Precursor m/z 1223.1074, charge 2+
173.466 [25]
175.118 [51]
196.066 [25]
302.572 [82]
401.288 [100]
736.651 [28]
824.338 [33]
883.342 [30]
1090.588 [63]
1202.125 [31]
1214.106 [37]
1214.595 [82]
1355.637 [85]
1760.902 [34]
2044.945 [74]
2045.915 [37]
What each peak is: y1 +R = 175.118, y3 +LL = 401.288, y9 = 1090.588, b13 = 1355.637, b19 = 2044.945, parent-H2O^2 = 1214.106, parent-NH3^2 = 1214.595
Ranking:
1. YGGYISGSAVREDANEIFDLLR: 0.60

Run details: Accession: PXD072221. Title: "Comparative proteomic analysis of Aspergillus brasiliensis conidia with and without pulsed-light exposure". The sample material stems from Aspergillus brasiliensis CBS 101740. Sample details: strain: CBS 101740; material: conidia; treatment: pulsed light; dose: 1.24 J/cm2. Digestion: trypsin. Data acquired on Q Exactive HF.